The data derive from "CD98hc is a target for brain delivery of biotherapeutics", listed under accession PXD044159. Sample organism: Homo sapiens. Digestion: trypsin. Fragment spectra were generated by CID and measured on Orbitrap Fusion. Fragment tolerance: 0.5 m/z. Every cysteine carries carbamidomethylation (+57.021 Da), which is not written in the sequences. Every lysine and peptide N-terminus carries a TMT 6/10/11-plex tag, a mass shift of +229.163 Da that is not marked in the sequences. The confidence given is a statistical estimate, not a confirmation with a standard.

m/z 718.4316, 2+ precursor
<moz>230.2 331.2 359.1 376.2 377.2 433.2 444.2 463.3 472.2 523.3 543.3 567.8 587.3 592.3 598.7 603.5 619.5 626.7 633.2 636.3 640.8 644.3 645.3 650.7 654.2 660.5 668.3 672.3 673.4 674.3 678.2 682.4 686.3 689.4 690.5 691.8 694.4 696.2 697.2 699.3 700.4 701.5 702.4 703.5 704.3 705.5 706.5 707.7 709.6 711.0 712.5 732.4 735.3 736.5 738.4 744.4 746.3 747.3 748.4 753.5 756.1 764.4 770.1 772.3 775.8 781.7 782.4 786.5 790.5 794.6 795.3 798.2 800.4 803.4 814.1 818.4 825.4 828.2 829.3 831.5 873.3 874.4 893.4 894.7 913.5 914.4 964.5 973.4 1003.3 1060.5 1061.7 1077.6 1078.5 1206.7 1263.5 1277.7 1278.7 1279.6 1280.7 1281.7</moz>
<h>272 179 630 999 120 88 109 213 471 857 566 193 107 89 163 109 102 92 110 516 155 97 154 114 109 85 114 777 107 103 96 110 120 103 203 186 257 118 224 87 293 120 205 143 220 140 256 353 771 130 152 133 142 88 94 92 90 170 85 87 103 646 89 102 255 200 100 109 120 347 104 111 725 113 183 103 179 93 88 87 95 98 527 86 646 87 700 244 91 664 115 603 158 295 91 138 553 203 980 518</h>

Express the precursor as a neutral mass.
The calculation (m/z − 1.00728) × 2 returns 1434.849 Da.

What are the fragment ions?
376.2 (y1) | 523.3 (y2) | 672.3 (b4) | 709.6 (precursor-H2O++) | 800.4 (b5) | 964.5 (y6) | 1060.5 (b7) | 913.5 (b6) | 764.4 (y4) | 359.1 (b1) | 1077.6 (y7) | 543.3 (b3) | 893.4 (y5) | 636.3 (y3) | 472.2 (b2) | 331.2 (a1) | 1078.5 (y7 isotope) | 377.2 (y1 isotope) | 1061.7 (b7 isotope) | 444.2 (a2) | 673.4 (b4 isotope) | 782.4 (b5-H2O) | 914.4 (b6 isotope)

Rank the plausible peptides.
ELAEQLFK (99%)

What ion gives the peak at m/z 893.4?
The ion y5 accounts for m/z 893.4: the last 5 residues (EQLFK), charge 1+.

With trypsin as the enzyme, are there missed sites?
Zero.